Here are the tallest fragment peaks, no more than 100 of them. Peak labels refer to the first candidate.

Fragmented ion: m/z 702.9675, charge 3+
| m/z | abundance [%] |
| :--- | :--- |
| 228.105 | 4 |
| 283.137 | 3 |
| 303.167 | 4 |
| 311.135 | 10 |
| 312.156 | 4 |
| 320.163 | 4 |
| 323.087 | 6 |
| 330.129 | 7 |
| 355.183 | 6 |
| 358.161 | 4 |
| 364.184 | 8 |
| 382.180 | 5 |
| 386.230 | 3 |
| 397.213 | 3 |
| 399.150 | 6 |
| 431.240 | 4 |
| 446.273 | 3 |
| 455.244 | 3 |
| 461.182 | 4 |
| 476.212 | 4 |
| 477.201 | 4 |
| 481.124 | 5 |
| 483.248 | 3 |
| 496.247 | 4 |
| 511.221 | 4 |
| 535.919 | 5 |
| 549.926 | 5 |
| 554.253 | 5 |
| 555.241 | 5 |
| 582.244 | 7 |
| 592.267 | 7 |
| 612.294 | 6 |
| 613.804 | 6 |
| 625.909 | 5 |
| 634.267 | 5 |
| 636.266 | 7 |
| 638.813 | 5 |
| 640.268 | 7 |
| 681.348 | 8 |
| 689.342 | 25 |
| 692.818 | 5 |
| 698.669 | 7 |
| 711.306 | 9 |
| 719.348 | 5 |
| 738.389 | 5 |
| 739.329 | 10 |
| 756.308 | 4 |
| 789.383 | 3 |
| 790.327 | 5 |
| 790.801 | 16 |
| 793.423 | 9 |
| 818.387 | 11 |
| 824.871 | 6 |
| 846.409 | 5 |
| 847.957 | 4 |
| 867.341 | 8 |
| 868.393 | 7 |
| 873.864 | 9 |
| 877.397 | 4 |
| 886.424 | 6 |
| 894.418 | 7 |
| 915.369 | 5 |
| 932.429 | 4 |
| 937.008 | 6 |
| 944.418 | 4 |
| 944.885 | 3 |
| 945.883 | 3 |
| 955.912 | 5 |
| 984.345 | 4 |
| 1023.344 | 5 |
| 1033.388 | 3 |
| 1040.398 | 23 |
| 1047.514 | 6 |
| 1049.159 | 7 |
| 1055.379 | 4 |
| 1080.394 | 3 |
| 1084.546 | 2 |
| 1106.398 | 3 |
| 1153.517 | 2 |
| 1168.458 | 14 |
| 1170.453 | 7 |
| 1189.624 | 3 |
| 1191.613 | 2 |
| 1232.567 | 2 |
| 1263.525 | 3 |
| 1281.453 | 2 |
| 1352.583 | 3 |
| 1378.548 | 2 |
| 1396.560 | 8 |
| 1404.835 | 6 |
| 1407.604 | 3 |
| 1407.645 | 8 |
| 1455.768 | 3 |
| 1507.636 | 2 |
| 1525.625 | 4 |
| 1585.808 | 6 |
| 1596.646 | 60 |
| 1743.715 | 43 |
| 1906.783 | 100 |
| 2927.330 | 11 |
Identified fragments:
330.129 → int. AEE
358.161 → int. EEV
364.184 → b3
382.180 → int. YFA
431.240 → y3
477.201 → int. FAEE
511.221 → int. YFAE
634.267 → y10++
636.266 → y15+++
689.342 → y6
790.327 → y13-NH3++
818.387 → y7
944.885 → y15-H2O++
1040.398 → y8
1168.458 → y9
1378.548 → y11-H2O
1396.560 → y11
1525.625 → y12
1596.646 → y13
1743.715 → y14
1906.783 → y15
Suggested sequence: TVYFAEEVQC(+119.00)EGNSFHK
Assignment confidence: probable
Other possibilities: none
Modified residues: cysteinylation on C10; Formula: C91H131N23O31S2; Monoisotopic mass: 2105.8823 Da; Share of listed intensity explained: 46%; Cleavages seen: 11 of 16; Taxon: Homo sapiens

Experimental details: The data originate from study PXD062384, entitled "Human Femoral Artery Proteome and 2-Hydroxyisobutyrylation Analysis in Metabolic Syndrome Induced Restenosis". This sample is of Homo sapiens origin. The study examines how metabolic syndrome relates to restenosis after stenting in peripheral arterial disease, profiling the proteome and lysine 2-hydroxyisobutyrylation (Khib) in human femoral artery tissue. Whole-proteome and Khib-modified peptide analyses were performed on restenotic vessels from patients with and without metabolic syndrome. Digest: trypsin. Instrument used: timsTOF Pro. Fragment m/z values are singly charged equivalents where a charge could be assigned, and as recorded otherwise.